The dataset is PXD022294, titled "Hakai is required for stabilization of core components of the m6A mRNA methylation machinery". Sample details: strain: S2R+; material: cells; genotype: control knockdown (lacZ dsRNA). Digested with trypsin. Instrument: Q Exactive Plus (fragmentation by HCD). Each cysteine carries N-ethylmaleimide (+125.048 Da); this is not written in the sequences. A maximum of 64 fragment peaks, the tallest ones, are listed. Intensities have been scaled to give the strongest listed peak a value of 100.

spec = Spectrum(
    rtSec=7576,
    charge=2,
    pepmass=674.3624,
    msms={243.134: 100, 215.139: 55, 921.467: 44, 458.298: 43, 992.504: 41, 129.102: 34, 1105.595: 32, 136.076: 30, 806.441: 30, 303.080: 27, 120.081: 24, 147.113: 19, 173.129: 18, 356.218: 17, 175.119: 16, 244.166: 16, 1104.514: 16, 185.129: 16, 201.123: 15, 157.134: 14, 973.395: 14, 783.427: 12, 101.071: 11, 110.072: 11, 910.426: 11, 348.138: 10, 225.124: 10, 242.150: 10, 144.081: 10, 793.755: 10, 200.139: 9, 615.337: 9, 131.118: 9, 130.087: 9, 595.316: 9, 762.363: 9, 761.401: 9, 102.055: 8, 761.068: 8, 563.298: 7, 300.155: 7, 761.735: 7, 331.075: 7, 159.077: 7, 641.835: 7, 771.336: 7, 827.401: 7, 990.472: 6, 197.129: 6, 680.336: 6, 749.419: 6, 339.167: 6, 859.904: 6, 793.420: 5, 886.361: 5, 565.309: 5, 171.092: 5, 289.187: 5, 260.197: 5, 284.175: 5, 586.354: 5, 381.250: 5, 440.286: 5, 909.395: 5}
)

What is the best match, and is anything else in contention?
1. LELADGYQPTLK [99%]

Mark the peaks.
147.113 y(1), 260.197 y(2), 458.298 y(4), 586.354 y(5), 749.419 y(6), 806.441 y(7), 921.467 y(8), 992.504 y(9), 1105.595 y(10), 243.134 b(2), 356.218 b(3), 762.363 b(7), 129.102 y(1)-H2O, 130.087 y(1)-NH3, 440.286 y(4)-H2O, 225.124 b(2)-H2O, 215.139 a(2), 157.134 int LA-CO, 185.129 int LA, 300.155 int LAD, 101.071 immonium Q, 102.055 immonium E, 136.076 immonium Y
Likely co-fragmented peptide: CFSDGM[Oxidation]YDAAK, charge 2, m/z 674.76; its peaks: 289.187 y(3), 771.336 y(7), 886.361 y(8), 973.395 y(9)